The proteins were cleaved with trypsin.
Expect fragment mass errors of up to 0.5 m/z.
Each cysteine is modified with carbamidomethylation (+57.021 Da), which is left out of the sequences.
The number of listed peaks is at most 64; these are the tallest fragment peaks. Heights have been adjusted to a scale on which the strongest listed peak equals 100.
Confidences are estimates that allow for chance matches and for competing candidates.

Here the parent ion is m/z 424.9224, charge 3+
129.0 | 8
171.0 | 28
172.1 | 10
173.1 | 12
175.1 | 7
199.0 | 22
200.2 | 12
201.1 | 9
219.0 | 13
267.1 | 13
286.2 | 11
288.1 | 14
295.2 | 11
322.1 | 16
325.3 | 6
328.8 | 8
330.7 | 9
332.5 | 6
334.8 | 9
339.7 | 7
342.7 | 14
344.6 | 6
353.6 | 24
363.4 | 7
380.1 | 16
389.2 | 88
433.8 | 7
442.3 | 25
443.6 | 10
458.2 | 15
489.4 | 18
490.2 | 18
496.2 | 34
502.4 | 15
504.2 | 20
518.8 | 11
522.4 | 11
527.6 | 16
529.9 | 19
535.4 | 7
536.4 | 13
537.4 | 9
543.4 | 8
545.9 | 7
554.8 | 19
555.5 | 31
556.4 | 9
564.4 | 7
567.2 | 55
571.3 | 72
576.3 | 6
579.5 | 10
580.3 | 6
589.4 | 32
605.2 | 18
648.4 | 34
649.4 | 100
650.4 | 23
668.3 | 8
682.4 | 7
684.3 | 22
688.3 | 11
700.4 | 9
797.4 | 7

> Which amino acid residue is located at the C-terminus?
Arginine (R)

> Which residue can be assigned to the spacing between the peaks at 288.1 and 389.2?
Subtraction gives 101.1, which matches the residue mass of threonine (T) (101.0).

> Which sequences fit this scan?
KIAELESLTLR - very strong

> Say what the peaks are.
  389.2 y3+
  589.4 y5+
  555.5 b5+
  442.3 b4+
  684.3 b6+
  502.4 y4+
  288.1 y2+
  342.7 b6++
  295.2 y5++ or b3-H2O+
  556.4 b5+ 13C
  433.8 b8-H2O++
  175.1 y1+

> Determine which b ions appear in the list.
b4, b5 and b6.

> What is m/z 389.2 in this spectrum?
Identity of m/z 389.2: y3+ - the last 3 residues (TLR), charge 1+.

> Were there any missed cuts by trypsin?
It contains 1, located after K1.

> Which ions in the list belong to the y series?
y1, y2, y3, y4 and y5.